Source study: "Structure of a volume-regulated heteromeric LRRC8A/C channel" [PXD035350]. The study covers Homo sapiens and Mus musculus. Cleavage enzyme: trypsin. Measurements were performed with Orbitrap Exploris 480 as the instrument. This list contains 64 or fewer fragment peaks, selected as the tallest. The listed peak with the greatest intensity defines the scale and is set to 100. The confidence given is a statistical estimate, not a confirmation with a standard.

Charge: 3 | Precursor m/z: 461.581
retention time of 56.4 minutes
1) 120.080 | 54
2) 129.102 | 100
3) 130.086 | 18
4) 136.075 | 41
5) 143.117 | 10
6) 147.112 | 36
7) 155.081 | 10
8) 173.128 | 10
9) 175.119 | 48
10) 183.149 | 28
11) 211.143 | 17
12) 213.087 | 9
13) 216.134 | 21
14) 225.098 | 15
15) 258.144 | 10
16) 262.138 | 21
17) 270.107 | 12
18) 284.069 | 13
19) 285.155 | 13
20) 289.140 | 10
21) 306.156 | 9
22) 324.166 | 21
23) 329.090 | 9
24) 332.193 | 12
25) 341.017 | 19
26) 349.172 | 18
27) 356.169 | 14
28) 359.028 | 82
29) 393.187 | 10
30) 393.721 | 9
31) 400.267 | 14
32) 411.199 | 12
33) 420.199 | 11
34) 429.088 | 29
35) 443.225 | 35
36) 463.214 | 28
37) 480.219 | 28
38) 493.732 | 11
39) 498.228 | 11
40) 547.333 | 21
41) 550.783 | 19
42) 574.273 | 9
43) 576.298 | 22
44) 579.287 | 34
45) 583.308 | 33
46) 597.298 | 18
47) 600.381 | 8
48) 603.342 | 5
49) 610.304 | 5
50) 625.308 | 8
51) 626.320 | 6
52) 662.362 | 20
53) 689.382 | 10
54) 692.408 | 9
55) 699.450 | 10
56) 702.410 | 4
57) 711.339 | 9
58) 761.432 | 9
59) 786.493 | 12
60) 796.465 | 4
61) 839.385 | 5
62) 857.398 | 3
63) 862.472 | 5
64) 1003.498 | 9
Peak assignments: y2 +KD at 262.138, y3 +S at 349.172, y4 +N at 463.214, y5 +L at 576.298, y6 +L at 689.382, y7++ +P at 393.721, b3 +SVH at 324.166, b4 +S at 411.199, b5 +S at 498.228, b6 +V at 597.298, b3-H2O at 306.156, b4-H2O at 393.187, b5-H2O at 480.219, b6-H2O at 579.287
Rank 1: SVHSSVPLLNSKD
Confidence in the match: 99%
Modified residues: none; Monoisotopic mass: 1381.7201 Da; Backbone bonds with an ion: 9 of 12; Measured neutral mass: 1381.721 Da